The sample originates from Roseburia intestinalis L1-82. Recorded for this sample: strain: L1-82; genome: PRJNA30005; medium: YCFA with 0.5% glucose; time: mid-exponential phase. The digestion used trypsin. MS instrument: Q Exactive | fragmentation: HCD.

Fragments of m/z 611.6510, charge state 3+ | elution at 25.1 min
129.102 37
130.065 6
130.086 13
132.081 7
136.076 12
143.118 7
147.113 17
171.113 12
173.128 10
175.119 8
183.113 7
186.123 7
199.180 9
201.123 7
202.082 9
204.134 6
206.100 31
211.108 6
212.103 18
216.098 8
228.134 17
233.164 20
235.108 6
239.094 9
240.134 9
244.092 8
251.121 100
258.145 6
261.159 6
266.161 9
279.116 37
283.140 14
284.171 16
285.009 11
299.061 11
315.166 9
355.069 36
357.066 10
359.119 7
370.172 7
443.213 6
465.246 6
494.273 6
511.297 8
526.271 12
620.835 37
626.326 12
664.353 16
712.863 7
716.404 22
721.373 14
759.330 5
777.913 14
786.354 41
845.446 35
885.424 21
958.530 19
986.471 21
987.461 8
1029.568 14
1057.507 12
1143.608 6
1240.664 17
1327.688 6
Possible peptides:
1. MFINSPNAIEGNRIEK (confidence 99%)
Monoisotopic mass: 1831.9251 Da
Bonds covered: 10 of 15
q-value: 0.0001
Peak labels: 147.113 y1, 716.404 y6, 845.446 y7, 958.530 y8, 1029.568 y9, 1143.608 y10, 1240.664 y11, 620.835 y11^2, 1327.688 y12, 664.353 y12^2, 721.373 y13^2, 777.913 y14^2, 279.116 b2, 129.102 y1-H2O, 130.086 y1-NH3, 258.145 y2-H2O, 712.863 y13-NH3^2, 786.354 b7-H2O, 251.121 a2, 202.082 internal-NS, 212.103 internal-PN, 228.134 internal-IN, 233.164 internal-FI-CO, 261.159 internal-FI, 283.140 internal-PNA, 315.166 internal-INS, 370.172 internal-SPNA
Probably co-isolated: LGTNEDFATVC[+57.0215]DNLHK (3+, m/z 611.96): 171.113 b2, 284.171 y2, 511.297 y4, 626.326 y5, 885.424 y7, 986.471 y8, 1057.507 y9